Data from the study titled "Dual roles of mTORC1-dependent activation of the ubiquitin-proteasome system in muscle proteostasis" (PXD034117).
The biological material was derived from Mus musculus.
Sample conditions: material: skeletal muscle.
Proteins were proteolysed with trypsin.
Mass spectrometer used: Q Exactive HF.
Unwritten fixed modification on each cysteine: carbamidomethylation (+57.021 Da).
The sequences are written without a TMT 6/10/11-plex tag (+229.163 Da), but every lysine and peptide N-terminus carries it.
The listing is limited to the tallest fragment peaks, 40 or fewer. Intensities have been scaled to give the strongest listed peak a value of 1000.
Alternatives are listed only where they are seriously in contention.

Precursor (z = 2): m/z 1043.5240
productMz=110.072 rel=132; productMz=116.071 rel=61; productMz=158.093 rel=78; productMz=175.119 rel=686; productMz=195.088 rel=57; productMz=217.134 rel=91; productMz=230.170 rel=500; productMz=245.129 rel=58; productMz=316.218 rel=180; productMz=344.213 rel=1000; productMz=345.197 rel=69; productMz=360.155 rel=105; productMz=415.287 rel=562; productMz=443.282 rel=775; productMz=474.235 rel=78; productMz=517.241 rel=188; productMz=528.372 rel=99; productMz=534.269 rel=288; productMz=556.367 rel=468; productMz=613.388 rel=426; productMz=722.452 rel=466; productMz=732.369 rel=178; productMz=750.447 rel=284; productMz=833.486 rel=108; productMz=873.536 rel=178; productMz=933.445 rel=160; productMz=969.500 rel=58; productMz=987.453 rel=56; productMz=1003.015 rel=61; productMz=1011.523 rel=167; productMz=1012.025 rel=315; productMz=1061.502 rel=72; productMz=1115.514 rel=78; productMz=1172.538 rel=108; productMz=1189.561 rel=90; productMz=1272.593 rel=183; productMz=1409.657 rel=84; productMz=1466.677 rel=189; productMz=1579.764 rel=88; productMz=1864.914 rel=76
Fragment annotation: 110.072 is imm H, 158.093 is y1-NH3, 175.119 is y1, 195.088 is int. GH, 217.134 is int. PF-CO, 230.170 is whole tag, 245.129 is int. PF, 316.218 is a1, 344.213 is b1, 360.155 is int. PFD, 415.287 is a2, 443.282 is b2, 517.241 is y4-NH3, 528.372 is a3, 534.269 is y4, 556.367 is b3, 613.388 is b4, 722.452 is a5, 732.369 is y6, 750.447 is b5, 833.486 is b6-CH4SO, 933.445 is y9, 1011.523 is prec-CH4SO 2+, 1012.025 is prec-CH4SO 2+ isotope, 1061.502 is y10, 1172.538 is y11-NH3, 1189.561 is y11, 1272.593 is y12-CH4SO, 1409.657 is y13-CH4SO, 1466.677 is y14-CH4SO, 1579.764 is y15-CH4SO
Candidates, best first:
* NVLGHM[Oxidation]QQGGSPTPFDR: confident, 99%
Modifications: oxidation on M6; Intensity explained: 92%; Protein match: ATP-dependent 6-phosphofructokinase, muscle type (Pfkm, P47857); Neutral mass: 2085.033 Da; Stretches of unproven order: G9-S11, P12-T13, P14-D16